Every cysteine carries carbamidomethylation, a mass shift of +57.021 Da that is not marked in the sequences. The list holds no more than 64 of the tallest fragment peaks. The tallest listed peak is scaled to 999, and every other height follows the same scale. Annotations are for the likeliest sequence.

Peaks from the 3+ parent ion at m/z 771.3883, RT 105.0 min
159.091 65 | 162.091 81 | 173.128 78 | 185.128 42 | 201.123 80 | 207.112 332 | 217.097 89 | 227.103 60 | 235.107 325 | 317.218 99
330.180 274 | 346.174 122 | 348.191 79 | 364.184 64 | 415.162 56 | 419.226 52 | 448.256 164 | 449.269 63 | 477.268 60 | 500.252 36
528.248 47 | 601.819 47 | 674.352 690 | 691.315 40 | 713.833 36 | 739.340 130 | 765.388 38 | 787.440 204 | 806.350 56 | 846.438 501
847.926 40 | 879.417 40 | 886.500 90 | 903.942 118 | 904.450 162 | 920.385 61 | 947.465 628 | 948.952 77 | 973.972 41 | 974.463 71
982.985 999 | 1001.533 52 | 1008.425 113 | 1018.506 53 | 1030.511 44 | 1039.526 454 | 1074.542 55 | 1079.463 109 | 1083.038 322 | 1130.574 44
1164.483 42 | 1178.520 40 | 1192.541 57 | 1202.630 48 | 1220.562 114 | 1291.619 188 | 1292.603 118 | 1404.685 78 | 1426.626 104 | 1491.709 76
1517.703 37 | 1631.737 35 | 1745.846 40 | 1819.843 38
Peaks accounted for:
- y3+ +GIK, 317.218
- y4+ +M, 448.256
- y6+ +PE, 674.352
- y7+ +L, 787.440
- y8+ +V, 886.500
- y9+ +D, 1001.533
- y10+ +E, 1130.574
- y14++, 846.438
- y15++ +D, 903.942
- y16++ +S, 947.465
- y17++ +A, 982.985
- y18++ +I, 1039.526
- y19++ +S, 1083.038
- b2+ +FS, 235.107
- b3+ +I, 348.191
- b4+ +A, 419.226
- b12+, 1426.626
- b12++, 713.833
- y17-H2O++, 973.972
- y17-NH3++, 974.463
- y18-H2O++, 1030.511
- y19-NH3++, 1074.542
- b2-H2O+, 217.097
- b3-H2O+, 330.180
- a2+, 207.112
- prec-H2O+++, 765.388
- int SI-CO, 173.128
- int IA, 185.128
- int SI, 201.123
- int PE, 227.103
- int PEMG, 415.162
- int PEMGI, 528.248
- y15++ isotope, 904.450
Assignment: FSIASDYRLEEDVLPEMGIK
Estimated confidence: 99%
Competing matches: none close
PTMs: none
Chemical formula: C103H162N24O34S
Theoretical neutral mass: 2311.1406 Da
Backbone bonds with an ion: 13 of 19
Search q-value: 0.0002
From protein: Serine (or cysteine) peptidase inhibitor, clade A, member 3K (Serpina3k, A0A0R4J0I1)
Residues: 315-334

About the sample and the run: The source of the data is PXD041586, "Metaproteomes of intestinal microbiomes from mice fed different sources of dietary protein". Fecal pellets bead-beaten in SDT buffer, FASP with trypsin digestion; 600 ng peptides on 75 cm C18 EASY-Spray column, 140-min gradient, Q Exactive HF data-dependent acquisition; spectral counting. Sample details: strain: C57BL/6J; material: feces; treatment: 20% casein protein diet. For digestion, trypsin was used. Fragmentation was carried out by HCD, with Q Exactive HF as the instrument.